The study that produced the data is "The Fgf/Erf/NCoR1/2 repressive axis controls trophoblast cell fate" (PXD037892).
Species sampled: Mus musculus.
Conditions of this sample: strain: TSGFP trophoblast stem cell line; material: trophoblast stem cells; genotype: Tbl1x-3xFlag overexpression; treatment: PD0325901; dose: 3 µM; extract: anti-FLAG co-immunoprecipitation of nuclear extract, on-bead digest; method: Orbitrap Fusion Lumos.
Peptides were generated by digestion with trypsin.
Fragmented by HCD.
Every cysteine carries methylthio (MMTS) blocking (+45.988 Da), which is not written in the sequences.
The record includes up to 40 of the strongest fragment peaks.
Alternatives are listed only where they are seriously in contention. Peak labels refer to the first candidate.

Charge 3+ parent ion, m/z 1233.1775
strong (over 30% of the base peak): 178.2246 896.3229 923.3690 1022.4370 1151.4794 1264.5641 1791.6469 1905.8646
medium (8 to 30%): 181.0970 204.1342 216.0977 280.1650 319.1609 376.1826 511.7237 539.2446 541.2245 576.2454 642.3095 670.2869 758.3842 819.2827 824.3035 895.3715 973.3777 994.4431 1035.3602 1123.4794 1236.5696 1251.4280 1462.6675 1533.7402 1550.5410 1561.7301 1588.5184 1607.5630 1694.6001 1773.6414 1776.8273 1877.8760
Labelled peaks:
| m/z | ion |
|---|---|
| 1264.56 | b12 |
| 1151.48 | b11 |
| 1791.65 | y17 |
| 923.37 | b9 |
| 1022.44 | b10 |
| 1905.86 | b18 |
| 896.32 | y17 2+ |
| 1236.57 | a12 |
| 376.18 | y4 |
| 204.13 | y2 |
| 1251.43 | y11 |
| 1550.54 | y14 |
| 1561.73 | b15 |
| 994.44 | a10 |
| 539.24 | y5 |
| 1607.56 | y15 |
| 819.28 | y7 |
| 319.16 | y3 |
| 1035.36 | y9 |
| 1773.64 | y17-H2O |
| 1877.88 | a18 |
| 576.25 | b11 2+ |
| 1533.74 | a15 |
| 895.37 | a9 |
| 511.72 | b10 2+ |
| 642.31 | int. PTVSQE |
| 1462.67 | b14 |
| 670.29 | y6 |
| 1123.48 | a11 |
| 1694.60 | y16 |
| 824.30 | b8 |
| 216.10 | int. SQ |
| 1776.83 | b17 |
| 541.22 | int. PSGPSD |
Potential peptides:
- RCSETGGSVVELPTVSQEPSGPSDSETDCMYGN(+0.98)GK as its M+1 isotope	0.90
Mods: deamidation on N33; Elemental formula: C147H234N40O61S5; Monoisotopic mass: 3695.5042 Da; Share of listed intensity explained: 88%; Backbone bonds with an ion: 20 of 34; Taxon: Mus musculus; Neutral mass: 3696.511 Da (M+1 peak); Stretches of unproven order: R1-S8, P13-T14, S16-Q17, P22-D24, S25-E26, T27-D28, G34-K35